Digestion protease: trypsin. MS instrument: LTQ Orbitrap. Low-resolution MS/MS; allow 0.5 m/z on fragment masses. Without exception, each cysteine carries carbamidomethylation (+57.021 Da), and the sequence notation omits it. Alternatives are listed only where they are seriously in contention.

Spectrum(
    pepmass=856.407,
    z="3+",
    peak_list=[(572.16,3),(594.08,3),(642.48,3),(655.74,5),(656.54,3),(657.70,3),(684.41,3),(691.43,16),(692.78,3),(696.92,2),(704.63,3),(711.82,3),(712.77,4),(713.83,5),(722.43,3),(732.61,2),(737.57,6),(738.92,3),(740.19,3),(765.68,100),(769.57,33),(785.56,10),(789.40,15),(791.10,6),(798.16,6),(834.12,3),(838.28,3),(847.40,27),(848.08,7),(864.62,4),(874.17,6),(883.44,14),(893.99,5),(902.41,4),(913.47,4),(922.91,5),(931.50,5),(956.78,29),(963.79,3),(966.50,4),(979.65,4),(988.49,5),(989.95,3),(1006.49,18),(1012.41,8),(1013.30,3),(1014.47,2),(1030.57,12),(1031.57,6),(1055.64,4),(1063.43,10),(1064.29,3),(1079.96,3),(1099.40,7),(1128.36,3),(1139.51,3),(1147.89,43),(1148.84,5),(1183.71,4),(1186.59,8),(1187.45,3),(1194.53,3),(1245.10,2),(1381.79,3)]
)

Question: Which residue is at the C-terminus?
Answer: Lysine, written K.

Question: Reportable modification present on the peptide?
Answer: Yes (oxidation on M14).

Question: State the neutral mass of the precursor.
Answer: The calculation (m/z − 1.00728) × 3 returns 2566.199 Da.

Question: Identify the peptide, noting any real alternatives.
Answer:
#1 DSAPADVFAGVRPM[+15.9949]ASDSAPTDVFK (98%)

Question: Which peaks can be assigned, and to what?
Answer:
y22³⁺: 765.68
y22²⁺: 1147.89
y14²⁺: 769.57
y18²⁺: 956.78
y16²⁺ or y8-NH3: 847.40
y19²⁺: 1006.49
y13²⁺: 691.43
y23³⁺: 789.40
b11 or b21²⁺: 1030.57
y20²⁺: 1063.43
b12: 1186.59
b12 isotope: 1187.45

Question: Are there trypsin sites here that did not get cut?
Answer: None present.

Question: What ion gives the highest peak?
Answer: What appears at m/z 765.68 is y22³⁺, namely the last 22 residues (PADVFAGVRPMASDSAPTDVFK), charge 3+.